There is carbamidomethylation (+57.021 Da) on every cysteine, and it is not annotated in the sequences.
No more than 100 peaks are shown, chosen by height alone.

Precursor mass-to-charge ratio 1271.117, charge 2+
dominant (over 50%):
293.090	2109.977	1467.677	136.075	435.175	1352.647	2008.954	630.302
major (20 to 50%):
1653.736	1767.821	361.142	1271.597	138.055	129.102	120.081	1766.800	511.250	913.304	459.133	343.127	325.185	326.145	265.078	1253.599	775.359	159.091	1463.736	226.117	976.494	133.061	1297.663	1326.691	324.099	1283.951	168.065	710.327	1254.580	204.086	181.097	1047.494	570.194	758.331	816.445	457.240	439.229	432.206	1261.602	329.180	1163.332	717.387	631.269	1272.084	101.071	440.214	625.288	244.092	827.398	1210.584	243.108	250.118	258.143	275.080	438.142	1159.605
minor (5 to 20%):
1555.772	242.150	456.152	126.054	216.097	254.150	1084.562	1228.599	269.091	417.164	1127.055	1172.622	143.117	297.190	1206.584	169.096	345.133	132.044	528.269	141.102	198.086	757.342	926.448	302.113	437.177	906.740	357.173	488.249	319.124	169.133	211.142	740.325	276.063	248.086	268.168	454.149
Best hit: APGVYTKVCNYVDWIQNTIADN
ID confidence: probable, 90%
PTMs: only the fixed ones
Calculated monoisotopic mass: 2540.2006 Da
Intensity explained: 32%
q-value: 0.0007
Taxon: Mus musculus
Measured neutral mass: 2540.219 Da
Residues the ladder does not order: A1-P2, T6-K7, N10-Y11, Q16-N17
Peak identities: 101.07 [imm. Q], 133.06 [y1], 136.08 [imm. Y], 141.10 [a2], 159.09 [imm. W], 169.10 [b2], 226.12 [b3], 248.09 [y2], 254.15 [internal-PGV], 297.19 [a4], 319.12 [y3], 325.19 [b4], 329.18 [internal-NTI], 432.21 [y4], 438.14 [internal-CNY], 457.24 [internal-IQNT], 488.25 [b5], 717.39 [b7], 757.34 [y7-H2O], 758.33 [y7-NH3], 775.36 [y7], 816.45 [b8], 827.40 [b14++], 976.49 [b9], 1253.60 [b11], 1352.65 [b12], 1467.68 [b13], 2008.95 [b17], 2109.98 [b18]

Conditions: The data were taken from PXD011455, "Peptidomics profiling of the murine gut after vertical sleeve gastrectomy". The sample was obtained from Mus musculus. Conditions of this sample: extract: 80% acetonitrile supernatant, HLB solid phase extraction, reduced and alkylated peptides. Digestion: none; peptides measured without protease treatment. The spectra were recorded on Q Exactive.